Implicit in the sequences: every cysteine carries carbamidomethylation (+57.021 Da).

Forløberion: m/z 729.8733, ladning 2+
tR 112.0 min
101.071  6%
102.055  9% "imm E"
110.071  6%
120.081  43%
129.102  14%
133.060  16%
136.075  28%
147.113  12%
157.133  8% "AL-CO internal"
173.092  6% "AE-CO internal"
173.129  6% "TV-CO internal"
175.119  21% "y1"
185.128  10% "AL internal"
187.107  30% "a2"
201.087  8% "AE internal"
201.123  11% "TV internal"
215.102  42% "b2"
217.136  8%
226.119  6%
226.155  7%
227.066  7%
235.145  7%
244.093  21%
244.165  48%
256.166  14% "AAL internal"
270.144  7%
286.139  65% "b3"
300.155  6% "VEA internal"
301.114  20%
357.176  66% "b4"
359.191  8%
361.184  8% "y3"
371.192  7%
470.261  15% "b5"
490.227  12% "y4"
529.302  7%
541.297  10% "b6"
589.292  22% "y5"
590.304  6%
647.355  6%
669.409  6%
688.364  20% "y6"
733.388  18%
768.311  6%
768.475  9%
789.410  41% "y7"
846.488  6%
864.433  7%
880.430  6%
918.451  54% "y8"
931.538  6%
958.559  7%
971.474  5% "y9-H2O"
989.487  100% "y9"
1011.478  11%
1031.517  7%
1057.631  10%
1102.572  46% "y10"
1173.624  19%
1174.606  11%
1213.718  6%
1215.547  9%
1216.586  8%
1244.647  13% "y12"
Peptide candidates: {"DVAALAETVVEADR": 0.99}
Molecular formula: C61H103N17O24
Calculated mass: 1457.7362 Da
Matched intensity: 60%
Bonds covered: 11 of 13
Observed mass: 1457.732 Da
Order not fixed by the main ion series: D1-V2, A12-D13
Probable second peptide in the scan: DQGFM(ox)MGFGIDPK (2+), giving y1 147.113, b2 244.093, y2 244.165, b3 301.114, y3 359.191, y7 733.388, y8 864.433, y11 1215.547

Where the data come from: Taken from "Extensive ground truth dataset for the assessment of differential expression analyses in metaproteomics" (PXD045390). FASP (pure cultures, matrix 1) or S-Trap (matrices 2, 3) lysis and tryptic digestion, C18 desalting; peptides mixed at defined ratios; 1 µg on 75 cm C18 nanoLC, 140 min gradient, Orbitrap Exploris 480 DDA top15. Proteolysis: trypsin. The instrument was Orbitrap Exploris 480, and the fragmentation method was HCD.